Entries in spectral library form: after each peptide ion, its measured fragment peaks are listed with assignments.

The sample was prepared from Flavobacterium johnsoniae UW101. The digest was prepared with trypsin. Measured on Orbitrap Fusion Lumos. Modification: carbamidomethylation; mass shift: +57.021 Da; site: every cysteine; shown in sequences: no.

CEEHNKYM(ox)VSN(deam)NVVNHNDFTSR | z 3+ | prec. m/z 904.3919
175.119: 110 y(1)+; 252.109: 143 int. HN; 262.086: 130 a(2)+; 290.081: 200 b(2)+; 363.199: 98 y(3)+
419.124: 160 b(3)+; 438.703: 161 y(7)++; 495.723: 108 y(8)++; 510.268: 593 y(4)+; 522.714: 168
528.188: 166 a(4)+; 545.754: 142; 556.183: 218 b(4)+; 625.294: 259 y(5)+; 651.815: 113 y(11)++
670.226: 288 b(5)+; 722.314: 100 y(6)-NH3+; 739.338: 610 y(6)+; 762.306: 116 b(12)++; 798.323: 226 b(6)+
876.396: 974 y(7)+; 877.056: 110; 898.720: 159 precursor-NH3+++; 933.392: 145 a(7)+; 943.374: 100 b(7)-H2O+
961.382: 106 b(7)+; 973.415: 241 y(8)-NH3+; 990.439: 1000 y(8)+; 1046.497: 114; 1072.479: 177 y(9)-NH3+
1089.507: 693 y(9)+; 1090.500: 925; 1100.479: 119; 1108.419: 113 b(8)+; 1188.574: 196 y(10)+
1207.491: 107 b(9)+; 1302.618: 183 y(11)+; 1303.617: 213 y(11)+ M+1; 1417.648: 172 y(12)+; 1504.680: 173 y(13)+
ID confidence: 95%

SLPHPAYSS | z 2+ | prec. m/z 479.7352
106.050: 235 y(1)+; 110.071: 30 imm(H); 129.102: 37; 130.086: 27; 136.076: 118 imm(Y)
147.113: 36; 157.061: 49; 166.061: 64; 169.097: 81 int. PA; 173.128: 1000 a(2)+
175.071: 88 y(2)-H2O+; 175.086: 40; 193.082: 169 y(2)+; 201.123: 134 b(2)+; 207.124: 86 int. PH-CO
235.119: 350 int. PH; 251.103: 45 int. YS; 332.161: 119 int. PAY; 349.187: 26; 356.145: 34 y(3)+
401.182: 60; 403.209: 104 int. PHPA; 407.240: 42 a(4)+; 419.192: 88 int. PAYS; 435.235: 91 b(4)+
488.214: 47; 506.224: 51 y(5)-H2O+; 524.235: 313 y(5)+; 538.276: 58; 565.261: 38
566.271: 149 int. PHPAY; 603.324: 76 b(6)+; 635.292: 49; 653.304: 82 int. PHPAYS; 738.393: 61 a(7)+
740.333: 30 y(7)-H2O+; 748.375: 33 b(7)-H2O+; 758.345: 173 y(7)+; 766.387: 78 b(7)+; 835.409: 35 b(8)-H2O+
ID confidence: 99%